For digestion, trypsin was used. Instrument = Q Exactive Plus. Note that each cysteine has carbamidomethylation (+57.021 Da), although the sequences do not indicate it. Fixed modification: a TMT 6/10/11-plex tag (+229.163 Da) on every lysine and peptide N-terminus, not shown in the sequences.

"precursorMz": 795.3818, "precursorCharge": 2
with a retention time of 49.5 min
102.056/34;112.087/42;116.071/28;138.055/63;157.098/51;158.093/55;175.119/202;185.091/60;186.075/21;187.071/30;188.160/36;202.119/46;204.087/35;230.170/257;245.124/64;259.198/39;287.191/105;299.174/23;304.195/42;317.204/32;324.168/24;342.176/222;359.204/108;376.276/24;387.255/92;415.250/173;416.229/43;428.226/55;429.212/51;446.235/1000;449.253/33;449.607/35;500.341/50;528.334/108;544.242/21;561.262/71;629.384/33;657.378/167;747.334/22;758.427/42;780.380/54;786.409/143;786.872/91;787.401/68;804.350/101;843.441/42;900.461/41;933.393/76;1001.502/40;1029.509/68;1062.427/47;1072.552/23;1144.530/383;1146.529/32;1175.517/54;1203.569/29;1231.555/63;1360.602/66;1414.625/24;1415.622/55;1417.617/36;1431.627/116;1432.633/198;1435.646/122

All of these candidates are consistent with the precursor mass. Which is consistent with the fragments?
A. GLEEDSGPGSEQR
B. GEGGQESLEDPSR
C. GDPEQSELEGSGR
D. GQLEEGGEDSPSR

Final answer: D, GQLEEGGEDSPSR.

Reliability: near certain
Annotation: 102.056: Imm-E | 112.087: Imm-R-NH3 | 157.098: int. SP-CO | 158.093: y1-NH3 | 175.119: y1 | 185.091: int. SP | 187.071: int. EG | 230.170: cleaved tag | 245.124: y2-NH3 | 259.198: a1 | 287.191: b1 | 342.176: y3-NH3 | 359.204: y3 | 387.255: a2 | 415.250: b2 | 428.226: y4-H2O | 429.212: y4-NH3 | 446.235: y4 | 500.341: a3 | 528.334: b3 | 561.262: y5 | 629.384: a4 | 657.378: b4 | 786.872: prec-NH3++ | 804.350: y8 | 843.441: b6 | 900.461: b7 | 933.393: y9 | 1029.509: b8 | 1062.427: y10 | 1144.530: b9 | 1175.517: y11 | 1203.569: a10 | 1231.555: b10